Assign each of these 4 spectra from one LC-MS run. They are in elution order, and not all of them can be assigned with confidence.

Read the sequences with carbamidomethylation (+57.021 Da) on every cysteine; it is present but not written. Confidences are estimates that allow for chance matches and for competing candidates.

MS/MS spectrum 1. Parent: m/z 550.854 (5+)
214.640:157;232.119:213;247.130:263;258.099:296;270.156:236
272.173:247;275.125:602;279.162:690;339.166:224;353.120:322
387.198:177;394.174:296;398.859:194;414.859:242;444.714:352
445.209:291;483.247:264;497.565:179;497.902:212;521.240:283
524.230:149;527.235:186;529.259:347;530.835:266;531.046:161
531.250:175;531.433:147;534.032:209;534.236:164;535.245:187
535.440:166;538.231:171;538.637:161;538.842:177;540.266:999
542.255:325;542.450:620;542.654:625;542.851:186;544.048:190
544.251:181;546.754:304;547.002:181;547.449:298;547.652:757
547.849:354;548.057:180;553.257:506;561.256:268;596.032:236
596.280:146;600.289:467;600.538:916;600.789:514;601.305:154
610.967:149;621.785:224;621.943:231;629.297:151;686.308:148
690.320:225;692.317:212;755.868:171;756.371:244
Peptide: [Carbamyl]-GHDHRGPPPHEHRGHDGPGHGGGGHR
Confidence: weak
Fragment ions:
339.166 y7++
353.120 b3
444.714 y10++
483.247 y5
497.565 y15+++
497.902 y15+++ M+1
540.266 y6
547.449 precursor-NH3^5
547.652 precursor-NH3^5 M+1
547.849 precursor-NH3^5 M+2
621.785 b11-H2O++

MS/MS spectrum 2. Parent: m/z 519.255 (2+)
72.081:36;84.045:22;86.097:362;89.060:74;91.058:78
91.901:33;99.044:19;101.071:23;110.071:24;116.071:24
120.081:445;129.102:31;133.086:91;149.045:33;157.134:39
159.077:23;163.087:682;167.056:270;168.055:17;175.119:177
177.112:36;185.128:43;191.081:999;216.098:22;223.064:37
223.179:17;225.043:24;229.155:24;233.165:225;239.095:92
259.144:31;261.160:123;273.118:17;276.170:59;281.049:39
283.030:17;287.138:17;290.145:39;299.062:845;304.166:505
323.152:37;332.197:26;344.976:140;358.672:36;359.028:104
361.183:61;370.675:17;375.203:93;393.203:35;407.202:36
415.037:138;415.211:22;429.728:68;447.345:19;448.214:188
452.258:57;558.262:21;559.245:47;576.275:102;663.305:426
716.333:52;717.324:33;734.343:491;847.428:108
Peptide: [Carbamyl]-FLASQSADR
Confidence: very strong
Fragment ions:
84.045 Q-NH3 immonium
86.097 L/I immonium
101.071 Q immonium
120.081 F immonium
157.134 int LA-CO
159.077 int AS
163.087 a1
175.119 y1
185.128 int LA
191.081 b1
216.098 y4-NH3++
273.118 y2-NH3
276.170 a2
290.145 y2
304.166 b2
323.152 y6-H2O++
358.672 y7-H2O++
361.183 y3
375.203 b3
415.211 y8-H2O++
448.214 y4
558.262 y5-H2O
559.245 y5-NH3
576.275 y5
663.305 y6
716.333 y7-H2O
734.343 y7
847.428 y8

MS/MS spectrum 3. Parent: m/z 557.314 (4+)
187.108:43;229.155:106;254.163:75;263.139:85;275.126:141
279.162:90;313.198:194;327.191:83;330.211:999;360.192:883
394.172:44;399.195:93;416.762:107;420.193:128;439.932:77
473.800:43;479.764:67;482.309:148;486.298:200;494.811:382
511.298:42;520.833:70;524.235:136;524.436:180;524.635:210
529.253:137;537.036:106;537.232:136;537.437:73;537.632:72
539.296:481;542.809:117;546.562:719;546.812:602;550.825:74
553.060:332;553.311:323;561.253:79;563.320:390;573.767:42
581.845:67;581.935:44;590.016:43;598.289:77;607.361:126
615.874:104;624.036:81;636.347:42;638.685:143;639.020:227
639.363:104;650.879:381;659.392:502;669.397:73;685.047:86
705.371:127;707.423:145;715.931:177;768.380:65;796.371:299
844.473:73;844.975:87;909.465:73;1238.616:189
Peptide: [Carbamyl]-LRPEPCISLEPRPRPLPR
Confidence: strong
Fragment ions:
254.163 y2-H2O
313.198 b2
330.211 y8+++
439.932 y11+++
482.309 y4
486.298 y8-NH3++
494.811 y8++
511.298 a4
539.296 b4
550.825 y9-NH3++
553.060 precursor-NH3++++
553.311 precursor-NH3++++ M+1
563.320 y14+++
607.361 y10-NH3++
615.874 y10++
636.347 b5
638.685 y16+++
639.020 y16+++ M+1
650.879 y11-NH3++
659.392 y11++
707.423 y12-NH3++
715.931 y12++
768.380 a6
796.371 b6
844.473 y14++
844.975 y14++ M+1
909.465 b7
1238.616 b10

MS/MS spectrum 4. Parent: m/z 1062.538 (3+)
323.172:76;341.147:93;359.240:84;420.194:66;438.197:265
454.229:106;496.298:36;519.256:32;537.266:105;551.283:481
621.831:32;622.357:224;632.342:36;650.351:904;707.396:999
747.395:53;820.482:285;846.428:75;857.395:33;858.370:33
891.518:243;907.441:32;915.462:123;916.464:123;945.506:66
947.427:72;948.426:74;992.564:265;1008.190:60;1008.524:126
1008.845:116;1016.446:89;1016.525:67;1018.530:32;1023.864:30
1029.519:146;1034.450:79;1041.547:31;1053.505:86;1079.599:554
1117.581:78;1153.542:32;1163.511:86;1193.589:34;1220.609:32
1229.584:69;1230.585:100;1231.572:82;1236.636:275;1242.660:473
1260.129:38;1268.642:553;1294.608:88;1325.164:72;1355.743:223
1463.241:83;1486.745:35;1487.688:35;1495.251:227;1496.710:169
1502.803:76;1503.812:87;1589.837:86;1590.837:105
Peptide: VPPQDLPPTATSSSM[Oxidation]ASFLYSTALPNHAIR
Confidence: very strong
Fragment ions:
323.172 int PPQ
341.147 int PQD
359.240 y3
438.197 int PPQD
454.229 int PQDL
496.298 y4
519.256 b5-H2O
537.266 b5
551.283 int PPQDL
621.831 y11++
622.357 a6
632.342 b6-H2O
650.351 b6
707.396 y6
747.395 b7
820.482 y7
891.518 y8
945.506 b9
992.564 y9
1016.525 b10
1029.519 y29+++
1079.599 y10
1117.581 b11
1236.636 y24-CH4SO++
1242.660 y11
1260.129 y24-NH3++
1268.642 y24++
1325.164 y25++
1355.743 y12
1463.241 y28-CH4SO++
1486.745 y28-NH3++
1495.251 y28++
1502.803 y13
1503.812 y13 M+1
1589.837 y14
1590.837 y14 M+1

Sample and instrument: Sample organism: Homo sapiens. The protein sample was treated with trypsin for digestion. MS/MS fragmentation: HCD.